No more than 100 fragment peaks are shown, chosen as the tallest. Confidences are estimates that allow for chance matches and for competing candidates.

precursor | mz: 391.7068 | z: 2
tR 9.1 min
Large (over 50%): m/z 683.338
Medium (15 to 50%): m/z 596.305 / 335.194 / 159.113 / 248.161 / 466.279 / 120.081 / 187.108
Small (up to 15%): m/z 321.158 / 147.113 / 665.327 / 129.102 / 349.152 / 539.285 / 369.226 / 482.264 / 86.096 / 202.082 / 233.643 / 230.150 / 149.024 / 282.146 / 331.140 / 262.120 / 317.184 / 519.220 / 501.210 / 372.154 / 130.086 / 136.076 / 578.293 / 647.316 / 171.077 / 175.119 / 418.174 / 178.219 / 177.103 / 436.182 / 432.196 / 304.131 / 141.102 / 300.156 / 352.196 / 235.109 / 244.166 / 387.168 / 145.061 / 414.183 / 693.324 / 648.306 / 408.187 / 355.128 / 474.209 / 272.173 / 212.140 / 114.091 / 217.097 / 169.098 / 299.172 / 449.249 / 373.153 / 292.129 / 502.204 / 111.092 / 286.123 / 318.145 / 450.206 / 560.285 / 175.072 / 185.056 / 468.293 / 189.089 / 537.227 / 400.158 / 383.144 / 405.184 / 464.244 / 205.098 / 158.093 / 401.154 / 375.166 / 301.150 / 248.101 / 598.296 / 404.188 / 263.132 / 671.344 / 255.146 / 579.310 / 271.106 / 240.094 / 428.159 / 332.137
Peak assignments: [(147.113, "y1+ +K"), (248.161, "y2+ +T"), (335.194, "y3+ +S"), (482.264, "y4+ +F"), (539.285, "y5+ +G"), (596.305, "y6+ +G"), (683.338, "y7+ +S"), (187.108, "b2+ +VS"), (301.150, "b4+ +GG"), (129.102, "y1-H2O+"), (130.086, "y1-NH3+"), (230.150, "y2-H2O+"), (317.184, "y3-H2O+"), (578.293, "y6-H2O+"), (665.327, "y7-H2O+"), (169.098, "b2-H2O+"), (159.113, "a2+"), (145.061, "internal-SG"), (171.077, "internal-ST-H2O"), (177.103, "internal-GF-CO"), (189.089, "internal-ST"), (202.082, "internal-SGG"), (205.098, "internal-GF"), (217.097, "internal-FS-H2O"), (235.109, "internal-FS"), (262.120, "internal-GGF"), (292.129, "internal-GFS"), (349.152, "internal-SGGF"), (120.081, "imm. F")]
Candidates, best first:
  VSGGFSTK [0.99]
Elemental formula: C34H55N9O12
Calculated monoisotopic mass: 781.3970 Da
Precursor error: +2.6 ppm
Share of listed intensity explained: 68%
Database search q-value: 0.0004
Source protein: Uncharacterized protein (I4F81_003209, A0ACC3BSD0)
Neutral mass: 781.399 Da

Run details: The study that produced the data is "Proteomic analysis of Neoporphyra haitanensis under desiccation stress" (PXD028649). The sample originates from Pyropia haitanensis. Freeze-dried thalli lysed in SDT buffer, acetone-precipitated, trypsin-digested, desalted; peptides fractionated and analysed by nano-LC (Easy-nLC 1200, PepMap C18) MS/MS on an Orbitrap Fusion Lumos; label-free quantification. Sample conditions: material: thalli; treatment: hydrated (control). Digest: trypsin. Fragmentation by HCD; spectra measured on Orbitrap Fusion Lumos.